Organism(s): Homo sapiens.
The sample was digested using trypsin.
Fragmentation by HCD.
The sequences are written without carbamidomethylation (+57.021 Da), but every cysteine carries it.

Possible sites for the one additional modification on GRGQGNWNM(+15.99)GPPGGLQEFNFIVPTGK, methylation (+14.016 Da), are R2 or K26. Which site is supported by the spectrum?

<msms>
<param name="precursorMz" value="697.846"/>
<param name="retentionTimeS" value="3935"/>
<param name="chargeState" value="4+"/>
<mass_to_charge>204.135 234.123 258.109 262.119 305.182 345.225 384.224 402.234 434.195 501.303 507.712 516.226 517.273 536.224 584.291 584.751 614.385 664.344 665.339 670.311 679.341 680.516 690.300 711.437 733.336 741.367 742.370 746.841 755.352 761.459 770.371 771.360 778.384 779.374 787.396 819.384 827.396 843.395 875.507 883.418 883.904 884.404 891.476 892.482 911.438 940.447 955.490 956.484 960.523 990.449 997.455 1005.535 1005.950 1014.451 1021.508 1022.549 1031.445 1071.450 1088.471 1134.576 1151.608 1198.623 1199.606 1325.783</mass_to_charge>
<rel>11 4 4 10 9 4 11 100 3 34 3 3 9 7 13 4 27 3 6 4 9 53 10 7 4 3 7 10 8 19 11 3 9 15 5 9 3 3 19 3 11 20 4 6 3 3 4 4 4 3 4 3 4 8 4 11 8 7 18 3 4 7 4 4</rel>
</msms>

site: R2 | peptide: GR(+14.02)GQGNWNM(+15.99)GPPGGLQEFNFIVPTGK. The fragment evidence, y4 at 402.234, y5 at 501.303 and y6 at 614.385, agrees with R2 but not with K26.

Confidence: very high
Peak assignments: 204.135 is y2 | 234.123 is int. FN-CO | 258.109 is int. QE | 262.119 is int. FN | 305.182 is y3 | 384.224 is y4-H2O | 402.234 is y4 | 434.195 is b8-NH3²⁺ | 501.303 is y5 | 507.712 is b9-NH3²⁺ | 516.226 is b9²⁺ | 536.224 is b10-NH3²⁺ | 584.291 is b6 | 584.751 is b11-NH3²⁺ | 614.385 is y6 | 670.311 is b13²⁺ | 690.300 is b14-NH3²⁺ | 742.370 is a7 | 746.841 is b15-NH3²⁺ | 755.352 is b15²⁺ | 761.459 is y7 | 770.371 is b7 | 819.384 is b16²⁺ | 875.507 is y8 | 883.904 is b17²⁺ | 884.404 is b8 | 1005.535 is y9-NH3 | 1005.950 is b19-NH3²⁺ | 1014.451 is b19²⁺ | 1022.549 is y9 | 1031.445 is b9 | 1071.450 is b10-NH3 | 1088.471 is b10 | 1134.576 is y10-NH3 | 1151.608 is y10